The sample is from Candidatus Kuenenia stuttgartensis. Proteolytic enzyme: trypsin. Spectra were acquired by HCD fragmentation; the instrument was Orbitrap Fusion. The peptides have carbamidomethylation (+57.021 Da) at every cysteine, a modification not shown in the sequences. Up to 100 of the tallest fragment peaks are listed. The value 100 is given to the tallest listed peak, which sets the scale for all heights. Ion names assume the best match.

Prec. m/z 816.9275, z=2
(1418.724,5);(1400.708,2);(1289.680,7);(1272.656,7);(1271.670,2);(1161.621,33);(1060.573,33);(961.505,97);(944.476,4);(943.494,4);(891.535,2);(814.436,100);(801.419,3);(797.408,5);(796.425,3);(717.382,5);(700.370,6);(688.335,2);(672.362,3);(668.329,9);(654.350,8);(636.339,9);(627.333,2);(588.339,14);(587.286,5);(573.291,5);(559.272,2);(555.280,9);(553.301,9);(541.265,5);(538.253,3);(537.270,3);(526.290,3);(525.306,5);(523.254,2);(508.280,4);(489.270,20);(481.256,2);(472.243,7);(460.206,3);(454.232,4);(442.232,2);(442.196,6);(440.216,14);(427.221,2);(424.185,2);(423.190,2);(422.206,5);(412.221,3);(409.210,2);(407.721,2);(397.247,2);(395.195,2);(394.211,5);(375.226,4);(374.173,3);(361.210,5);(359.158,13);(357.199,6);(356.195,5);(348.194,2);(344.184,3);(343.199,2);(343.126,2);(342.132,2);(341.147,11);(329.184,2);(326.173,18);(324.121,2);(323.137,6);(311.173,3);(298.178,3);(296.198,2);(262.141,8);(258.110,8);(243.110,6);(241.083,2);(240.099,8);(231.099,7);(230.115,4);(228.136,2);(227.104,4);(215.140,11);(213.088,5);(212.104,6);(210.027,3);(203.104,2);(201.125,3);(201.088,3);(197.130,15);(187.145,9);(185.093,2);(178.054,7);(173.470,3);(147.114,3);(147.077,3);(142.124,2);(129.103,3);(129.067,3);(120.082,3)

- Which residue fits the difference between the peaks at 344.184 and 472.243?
  That is a gap of 128.059, so it matches glutamine (Q) (residue mass 128.059).

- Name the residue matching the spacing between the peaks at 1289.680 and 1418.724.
  Observed difference: 129.044. Matching residue: glutamate (E). Residue mass: 129.043.

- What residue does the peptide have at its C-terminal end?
  Lysine (K).

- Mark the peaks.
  {"y1": 147.114, "y2": 262.141, "y3": 375.226, "y4": 489.270, "y5": 588.339, "y6": 717.382, "y7": 814.436, "y7++": 407.721, "y8": 961.505, "y8++": 481.256, "y9": 1060.573, "y10": 1161.621, "y11": 1289.680, "y12": 1418.724, "b2": 215.140, "b3": 344.184, "b4": 472.243, "b5": 573.291, "b6": 672.362, "y1-H2O": 129.103, "y7-H2O": 796.425, "y7-NH3": 797.408, "y8-H2O": 943.494, "y8-NH3": 944.476, "y11-H2O": 1271.670, "y11-NH3": 1272.656, "y11-H2O++": 636.339, "y12-H2O": 1400.708, "b2-H2O": 197.130, "b3-H2O": 326.173, "b4-H2O": 454.232, "b5-H2O": 555.280, "b6-H2O": 654.350, "b7-H2O": 801.419, "a2": 187.145, "internal TV": 201.125, "internal TE-CO": 203.104, "internal QT-H2O": 212.104, "internal TE-H2O": 213.088, "internal PE": 227.104, "internal NI": 228.136, "internal QT": 230.115, "internal TE": 231.099, "internal EQ-H2O": 240.099, "internal EQ": 258.110, "internal QTV-H2O": 311.173, "internal QTV": 329.184, "internal TEQ-H2O": 341.147, "internal TVF": 348.194, "internal TEQ": 359.158, "internal FPE": 374.173, "internal PEVN": 440.216, "internal VNID": 442.232, "internal TEQT": 460.206, "internal PEVNI": 553.301, "internal PEVNID": 668.329, "F immonium": 120.082}

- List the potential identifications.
  #1 LTEQTVFPEVNIDK - 99%

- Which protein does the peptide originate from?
  Large ribosomal subunit protein uL5 (rplE, Q1Q145, Kuenenia stuttgartiensis), residues 140 to 153.

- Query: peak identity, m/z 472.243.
  That's b4 at m/z 472.243, in other words the first 4 residues (LTEQ), charge 1+.

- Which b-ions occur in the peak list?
  b2, b3, b4, b5 and b6.